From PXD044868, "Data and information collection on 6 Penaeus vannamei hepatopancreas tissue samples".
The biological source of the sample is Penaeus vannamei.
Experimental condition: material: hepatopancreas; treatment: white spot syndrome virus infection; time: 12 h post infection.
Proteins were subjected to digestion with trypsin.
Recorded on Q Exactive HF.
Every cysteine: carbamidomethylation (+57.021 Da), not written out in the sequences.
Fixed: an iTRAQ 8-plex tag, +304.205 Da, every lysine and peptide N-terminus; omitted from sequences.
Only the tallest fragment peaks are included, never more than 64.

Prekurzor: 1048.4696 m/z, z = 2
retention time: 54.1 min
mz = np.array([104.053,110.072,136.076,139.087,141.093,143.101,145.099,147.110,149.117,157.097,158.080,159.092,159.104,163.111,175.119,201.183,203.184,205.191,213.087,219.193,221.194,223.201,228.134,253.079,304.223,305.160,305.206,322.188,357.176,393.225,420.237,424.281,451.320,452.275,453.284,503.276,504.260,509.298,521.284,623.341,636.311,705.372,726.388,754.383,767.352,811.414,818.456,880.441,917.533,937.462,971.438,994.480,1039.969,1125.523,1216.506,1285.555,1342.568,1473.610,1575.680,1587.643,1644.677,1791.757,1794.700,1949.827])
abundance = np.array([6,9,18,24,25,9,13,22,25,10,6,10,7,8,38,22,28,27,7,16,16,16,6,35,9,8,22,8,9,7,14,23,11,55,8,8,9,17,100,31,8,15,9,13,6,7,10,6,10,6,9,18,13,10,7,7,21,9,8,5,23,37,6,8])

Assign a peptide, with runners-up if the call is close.
* FGNMGCMGGLMDQAFR (prob. 99%)

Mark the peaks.
imm M: 104.053
y1: 175.119
internal GGL: 228.134
y2-17: 305.160
y2: 322.188
y3: 393.225
a1: 424.281
b1: 452.275
y4-18: 503.276
y4-17: 504.260
b2: 509.298
y4: 521.284
b3: 623.341
y5: 636.311
a4: 726.388
b4: 754.383
y6: 767.352
b5: 811.414
y7: 880.441
y8: 937.462
b6: 971.438
y9: 994.480
precursor-17^2: 1039.969
y10: 1125.523
b9: 1216.506
y11: 1285.555
y12: 1342.568
y13: 1473.610
b12: 1575.680
y14: 1587.643
y15: 1644.677

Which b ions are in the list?
b1, b2, b3, b4, b5, b6, b9 and b12.

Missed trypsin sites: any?
No.